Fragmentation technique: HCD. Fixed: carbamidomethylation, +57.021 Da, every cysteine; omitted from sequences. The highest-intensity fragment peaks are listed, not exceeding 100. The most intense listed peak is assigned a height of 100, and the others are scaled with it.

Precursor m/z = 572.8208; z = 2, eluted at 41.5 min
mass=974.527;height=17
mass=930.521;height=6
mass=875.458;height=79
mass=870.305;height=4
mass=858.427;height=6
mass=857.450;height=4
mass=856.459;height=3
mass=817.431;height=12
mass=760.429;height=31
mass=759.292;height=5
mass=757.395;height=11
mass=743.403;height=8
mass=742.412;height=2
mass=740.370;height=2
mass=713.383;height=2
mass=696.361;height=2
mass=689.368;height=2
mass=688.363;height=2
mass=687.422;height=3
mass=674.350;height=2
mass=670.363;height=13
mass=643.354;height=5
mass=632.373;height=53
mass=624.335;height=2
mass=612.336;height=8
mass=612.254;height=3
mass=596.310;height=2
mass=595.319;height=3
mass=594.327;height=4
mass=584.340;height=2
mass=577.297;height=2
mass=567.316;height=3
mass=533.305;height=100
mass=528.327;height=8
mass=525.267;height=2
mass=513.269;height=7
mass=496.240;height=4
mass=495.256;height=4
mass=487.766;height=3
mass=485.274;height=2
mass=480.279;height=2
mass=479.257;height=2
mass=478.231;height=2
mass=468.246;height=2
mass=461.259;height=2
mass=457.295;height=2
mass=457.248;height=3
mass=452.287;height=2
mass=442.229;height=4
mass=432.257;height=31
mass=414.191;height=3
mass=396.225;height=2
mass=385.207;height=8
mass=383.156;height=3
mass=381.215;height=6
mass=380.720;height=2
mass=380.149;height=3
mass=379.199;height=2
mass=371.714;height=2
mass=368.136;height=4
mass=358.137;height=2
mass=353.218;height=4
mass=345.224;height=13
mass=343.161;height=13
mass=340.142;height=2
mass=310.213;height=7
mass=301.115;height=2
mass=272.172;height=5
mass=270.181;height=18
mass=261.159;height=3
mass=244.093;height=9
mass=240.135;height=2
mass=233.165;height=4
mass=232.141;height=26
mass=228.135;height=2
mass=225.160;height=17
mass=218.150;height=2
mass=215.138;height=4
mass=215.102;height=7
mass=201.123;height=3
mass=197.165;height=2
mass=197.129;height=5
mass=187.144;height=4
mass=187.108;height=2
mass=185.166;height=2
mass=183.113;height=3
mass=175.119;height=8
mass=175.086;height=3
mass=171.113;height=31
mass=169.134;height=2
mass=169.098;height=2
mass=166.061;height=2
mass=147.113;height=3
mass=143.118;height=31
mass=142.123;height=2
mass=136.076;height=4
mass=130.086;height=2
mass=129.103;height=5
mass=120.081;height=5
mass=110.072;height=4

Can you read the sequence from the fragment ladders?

The uncharged mass of the precursor at m/z 572.8208 (2+) is 1143.627 Da.

y ladder as read from the C-terminus, with water plus a proton (19.018) as the base:
y1 175.119: +156.101 = R
y2 232.141: +57.022 = G
y3 345.224: +113.083 = L/I
y4 432.257: +87.033 = S
y5 533.305: +101.048 = T
y6 632.373: +99.068 = V
y7 760.429: +128.056 = Q
y8 875.458: +115.029 = D
y9 974.527: +99.069 = V
Final y -> MH+: 170.11 = possibly A + V, or G + L/I

b ladder (N-terminus first), start = proton (1.007):
b2 171.113: +170.106 = possibly A + V, or G + L/I
b3 270.181: +99.068 = V
b4 385.207: +115.026 = D
b5 513.269: +128.062 = Q
b6 612.336: +99.067 = V
b7 713.383: +101.047 = T

Sequence with mass gaps: <170.106>VDQVTSLGR. L is written for L/I.

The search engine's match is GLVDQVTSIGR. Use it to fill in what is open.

170.106 = GL (calculated 170.106)
The peptide's calculated mass is 1143.625 Da.

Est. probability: 0.99
Fragment ions:
175.119	y1
232.141	y2
345.224	y3
432.257	y4
533.305	y5
632.373	y6
760.429	y7
380.720	y7++
875.458	y8
974.527	y9
487.766	y9++
171.113	b2
270.181	b3
385.207	b4
513.269	b5
612.336	b6
713.383	b7
743.403	y7-NH3
371.714	y7-H2O++
857.450	y8-H2O
858.427	y8-NH3
479.257	y9-NH3++
495.256	b5-H2O
496.240	b5-NH3
594.327	b6-H2O
696.361	b7-NH3
143.118	a2
485.274	a5
584.340	a6
183.113	internal-VT-H2O
187.108	internal-VD-CO
201.123	internal-VT
215.102	internal-VD
228.135	internal-QV
244.093	internal-DQ
343.161	internal-VDQ
442.229	internal-VDQV